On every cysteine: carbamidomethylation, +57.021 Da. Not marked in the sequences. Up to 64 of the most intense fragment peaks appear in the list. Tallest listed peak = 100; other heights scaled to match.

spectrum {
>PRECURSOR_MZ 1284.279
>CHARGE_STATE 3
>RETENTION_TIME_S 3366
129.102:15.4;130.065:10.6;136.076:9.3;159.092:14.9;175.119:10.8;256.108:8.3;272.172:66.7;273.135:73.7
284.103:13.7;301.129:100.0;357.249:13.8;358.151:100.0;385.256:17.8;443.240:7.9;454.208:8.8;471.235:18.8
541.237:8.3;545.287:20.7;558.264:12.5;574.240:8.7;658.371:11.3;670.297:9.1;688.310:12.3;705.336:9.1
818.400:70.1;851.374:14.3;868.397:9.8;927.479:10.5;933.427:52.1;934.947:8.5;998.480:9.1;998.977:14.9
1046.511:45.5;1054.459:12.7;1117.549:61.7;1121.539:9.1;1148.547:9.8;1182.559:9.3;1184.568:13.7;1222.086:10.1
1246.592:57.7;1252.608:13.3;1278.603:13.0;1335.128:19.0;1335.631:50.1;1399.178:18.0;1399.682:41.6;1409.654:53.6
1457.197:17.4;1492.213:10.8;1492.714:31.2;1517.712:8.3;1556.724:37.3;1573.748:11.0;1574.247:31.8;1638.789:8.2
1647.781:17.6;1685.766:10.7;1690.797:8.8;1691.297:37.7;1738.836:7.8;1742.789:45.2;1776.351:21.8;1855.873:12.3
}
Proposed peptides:
- NWGLSFYADKPETTKEQLGEFYEALDCLCIPR - 0.99
Mods: only the fixed ones; Formula: C173H256N42O54S2; Calculated monoisotopic mass: 3849.8018 Da; Intensity explained: 84%; Bonds covered: 25 of 31; Species: Homo sapiens; Precursor neutral mass: 3849.815 Da; Residues the ladder does not order: N1-W2, A8-D9, P11-E12, T13-K15, E16-Q17
Labelled peaks: y1 175.119, y2 272.172, y3 385.256, y4 545.287, y5 658.371, y6 818.400, y7 933.427, y8 1046.511, y9 1117.549, y10 1246.592, y11 1409.654, y12 1556.724, y13 1685.766, y14 1742.789, y15 1855.873, y20(2+) 1222.086, y22(2+) 1335.128, y23(2+) 1399.178, y25(2+) 1492.213, y26(2+) 1573.748, y28(2+) 1690.797, b2 301.129, b3 358.151, b4 471.235, b5 558.264, b6 705.336, b7 868.397, b9 1054.459, b10 1182.559, b15 1738.836, b17(2+) 998.480, b2-NH3 284.103, b4-NH3 454.208, b5-NH3 541.237, b6-NH3 688.310, b7-NH3 851.374, a2 273.135, a4 443.240, precursor-NH3(3+) 1278.603, Y immonium 136.076, W immonium 159.092, b17(2+)+i 998.977, y22(2+)+i 1335.631, y23(2+)+i 1399.682, y25(2+)+i 1492.714, y26(2+)+i 1574.247

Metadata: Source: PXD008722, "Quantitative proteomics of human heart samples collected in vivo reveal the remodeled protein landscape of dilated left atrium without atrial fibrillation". Sample origin: Homo sapiens. Experimental condition: material: right atrium biopsy; clinical group: mitral valve regurgitation; fraction: 5. The protease used was trypsin. MS2 spectra: HCD, acquired on Q Exactive.